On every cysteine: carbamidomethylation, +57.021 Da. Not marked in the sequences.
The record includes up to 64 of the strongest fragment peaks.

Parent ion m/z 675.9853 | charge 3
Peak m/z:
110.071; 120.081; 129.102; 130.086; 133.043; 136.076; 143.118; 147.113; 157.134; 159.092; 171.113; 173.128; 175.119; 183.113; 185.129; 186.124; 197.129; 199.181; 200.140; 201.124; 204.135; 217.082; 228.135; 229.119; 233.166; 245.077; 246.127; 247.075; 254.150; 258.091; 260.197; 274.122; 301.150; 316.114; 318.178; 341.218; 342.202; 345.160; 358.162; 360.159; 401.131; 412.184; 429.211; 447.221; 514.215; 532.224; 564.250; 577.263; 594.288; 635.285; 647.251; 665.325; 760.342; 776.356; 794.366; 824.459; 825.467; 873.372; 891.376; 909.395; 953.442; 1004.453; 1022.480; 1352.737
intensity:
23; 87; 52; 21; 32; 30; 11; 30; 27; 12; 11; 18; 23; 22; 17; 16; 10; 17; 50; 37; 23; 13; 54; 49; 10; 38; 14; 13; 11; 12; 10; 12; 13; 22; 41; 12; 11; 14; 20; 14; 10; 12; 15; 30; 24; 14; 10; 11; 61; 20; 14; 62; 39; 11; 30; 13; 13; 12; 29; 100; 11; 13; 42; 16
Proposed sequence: IDESSIDMLIDEAFENGK (99%)
PTMs: none
Elemental formula: C86H136N20O34S
Theoretical neutral mass: 2024.9249 Da
Precursor error: +4.5 ppm
Share of listed intensity explained: 64%
Bonds covered: 14 of 17
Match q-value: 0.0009
Observed mass: 2024.934 Da
Residues whose order the peaks leave open: I1-D2, I6-D7
Peak labels: [(147.113, "y(1)+"), (204.135, "y(2)+"), (318.178, "y(3)+"), (447.221, "y(4)+"), (594.288, "y(5)+"), (665.325, "y(6)+"), (794.366, "y(7)+"), (909.395, "y(8)+"), (1022.480, "y(9)+"), (229.119, "b(2)+"), (358.162, "b(3)+"), (532.224, "b(5)+"), (760.342, "b(7)+"), (891.376, "b(8)+"), (1004.453, "b(9)+"), (129.102, "y(1)-H2O+"), (130.086, "y(1)-NH3+"), (186.124, "y(2)-H2O+"), (301.150, "y(3)-NH3+"), (429.211, "y(4)-H2O+"), (577.263, "y(5)-NH3+"), (776.356, "y(7)-H2O+"), (514.215, "b(5)-H2O+"), (873.372, "b(8)-H2O+"), (201.124, "a(2)+"), (217.082, "int(ES)"), (245.077, "int(DE)"), (247.075, "int(DM)"), (316.114, "int(DEA)"), (342.202, "int(LID)"), (360.159, "int(IDM)"), (120.081, "F immonium")]

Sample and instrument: Proteins were subjected to digestion with trypsin. Instrument: Orbitrap Exploris 480, HCD.